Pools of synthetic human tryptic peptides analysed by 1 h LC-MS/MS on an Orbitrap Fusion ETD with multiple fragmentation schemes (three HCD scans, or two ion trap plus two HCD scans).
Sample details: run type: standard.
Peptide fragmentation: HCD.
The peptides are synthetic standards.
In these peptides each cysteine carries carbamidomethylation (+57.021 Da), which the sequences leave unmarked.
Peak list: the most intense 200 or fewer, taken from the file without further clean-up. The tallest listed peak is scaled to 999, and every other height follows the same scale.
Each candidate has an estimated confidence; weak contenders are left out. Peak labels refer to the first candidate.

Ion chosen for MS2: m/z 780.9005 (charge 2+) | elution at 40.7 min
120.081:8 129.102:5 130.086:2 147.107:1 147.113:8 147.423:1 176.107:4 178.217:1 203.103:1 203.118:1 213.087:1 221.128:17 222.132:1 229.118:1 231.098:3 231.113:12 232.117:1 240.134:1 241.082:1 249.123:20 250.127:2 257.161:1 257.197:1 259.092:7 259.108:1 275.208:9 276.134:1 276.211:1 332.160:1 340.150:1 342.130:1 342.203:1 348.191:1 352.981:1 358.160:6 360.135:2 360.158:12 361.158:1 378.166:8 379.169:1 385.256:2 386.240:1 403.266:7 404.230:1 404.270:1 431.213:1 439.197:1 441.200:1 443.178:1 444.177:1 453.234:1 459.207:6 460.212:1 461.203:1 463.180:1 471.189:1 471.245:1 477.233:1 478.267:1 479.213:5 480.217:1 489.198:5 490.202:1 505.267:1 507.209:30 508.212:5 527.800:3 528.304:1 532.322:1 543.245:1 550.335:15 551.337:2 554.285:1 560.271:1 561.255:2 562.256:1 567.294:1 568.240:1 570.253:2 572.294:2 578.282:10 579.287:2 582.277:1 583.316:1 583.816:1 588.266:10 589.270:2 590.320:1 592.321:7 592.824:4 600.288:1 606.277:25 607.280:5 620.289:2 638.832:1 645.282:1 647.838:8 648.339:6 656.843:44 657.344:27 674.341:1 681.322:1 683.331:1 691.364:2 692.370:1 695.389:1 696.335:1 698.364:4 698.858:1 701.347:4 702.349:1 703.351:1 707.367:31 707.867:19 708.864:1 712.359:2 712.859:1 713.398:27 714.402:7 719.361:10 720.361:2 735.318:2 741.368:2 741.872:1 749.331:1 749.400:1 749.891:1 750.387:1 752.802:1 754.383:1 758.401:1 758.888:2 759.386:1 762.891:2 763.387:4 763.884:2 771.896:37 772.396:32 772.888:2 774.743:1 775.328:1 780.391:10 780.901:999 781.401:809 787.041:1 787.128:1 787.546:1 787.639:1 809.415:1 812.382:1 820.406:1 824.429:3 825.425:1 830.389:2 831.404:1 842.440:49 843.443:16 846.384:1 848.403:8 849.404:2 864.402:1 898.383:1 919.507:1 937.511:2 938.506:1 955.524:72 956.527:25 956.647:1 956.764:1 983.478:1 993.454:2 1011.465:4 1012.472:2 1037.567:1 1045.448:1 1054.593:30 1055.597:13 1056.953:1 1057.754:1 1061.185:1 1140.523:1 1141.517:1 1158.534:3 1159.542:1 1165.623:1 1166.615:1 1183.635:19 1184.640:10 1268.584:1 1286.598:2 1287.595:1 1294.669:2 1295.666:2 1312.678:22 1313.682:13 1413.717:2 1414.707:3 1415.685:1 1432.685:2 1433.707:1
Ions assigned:
  120.081 immonium F
  129.102 y1-H2O
  130.086 y1-NH3
  147.113 y1
  203.103 int TE-CO
  213.087 int TE-H2O
  221.128 a2
  222.132 a2 isotope
  229.118 int EV
  231.098 int TE
  231.113 b2-H2O
  232.117 b2-H2O isotope
  241.082 int EE-H2O
  249.123 b2
  250.127 b2 isotope
  257.161 int QK
  257.197 y2-H2O
  259.092 int EE
  275.208 y2
  276.134 int FQ
  276.211 y2 isotope
  340.150 int EEV-H2O
  342.203 int EVI
  358.160 int EEV
  360.158 b3-H2O
  361.158 b3-H2O isotope
  378.166 b3
  379.169 b3 isotope
  385.256 y3-H2O
  386.240 y3-NH3
  403.266 y3
  404.230 int FQK
  404.270 y3 isotope
  439.197 int YFQ
  459.207 int TEEV
  460.212 int TEEV isotope
  471.245 int EEVI
  478.267 y7++
  479.213 a4
  480.217 a4 isotope
  489.198 b4-H2O
  490.202 b4-H2O isotope
  505.267 int VIEY
  507.209 b4
  508.212 b4 isotope
  527.800 y8++
  528.304 y8++ isotope
  532.322 y4-H2O
  550.335 y4
  551.337 y4 isotope
  567.294 int YFQK
  568.240 int EYFQ
  578.282 a5
  579.287 a5 isotope
  583.316 y9-H2O++
  583.816 y9-H2O++ isotope
  588.266 b5-H2O
  589.270 b5-H2O isotope
  592.321 y9++
  592.824 y9++ isotope
  606.277 b5
  607.280 b5 isotope
  647.838 y10-H2O++
  648.339 y10-H2O++ isotope
  656.843 y10++
  657.344 y10++ isotope
  691.364 a6
  692.370 a6 isotope
  698.364 y11-H2O++
  701.347 b6-H2O
  702.349 b6-H2O isotope
  703.351 b6-H2O 2nd isotope
  707.367 y11++
  707.867 y11++ isotope
  713.398 y5
  714.402 y5 isotope
  719.361 b6
  720.361 b6 isotope
  771.896 p-H2O++
  772.396 p-H2O++ isotope
  780.901 p++
  781.401 p++ isotope
  820.406 a7
  824.429 y6-H2O
  825.425 y6-H2O isotope
  830.389 b7-H2O
  842.440 y6
  843.443 y6 isotope
  848.403 b7
  849.404 b7 isotope
  937.511 y7-H2O
  955.524 y7
  956.527 y7 isotope
  983.478 a8
  993.454 b8-H2O
  1011.465 b8
  1012.472 b8 isotope
  1037.567 y8-NH3
  1054.593 y8
  1055.597 y8 isotope
  1140.523 b9-H2O
  1141.517 b9-H2O isotope
  1158.534 b9
  1159.542 b9 isotope
  1165.623 y9-H2O
  1183.635 y9
  1184.640 y9 isotope
  1268.584 b10-H2O
  1286.598 b10
  1287.595 b10 isotope
  1294.669 y10-H2O
  1295.666 y10-H2O isotope
  1312.678 y10
  1313.682 y10 isotope
  1413.717 y11
Putative IDs:
#1 FTEEVIEYFQKK - 0.99
Modified residues: none
Molecular formula: C74H109N15O22
Theoretical neutral mass: 1559.7872 Da
Mass error: -0.5 ppm
Explained intensity: 96%
Bond coverage: 11 of 11
Measured neutral mass: 1559.786 Da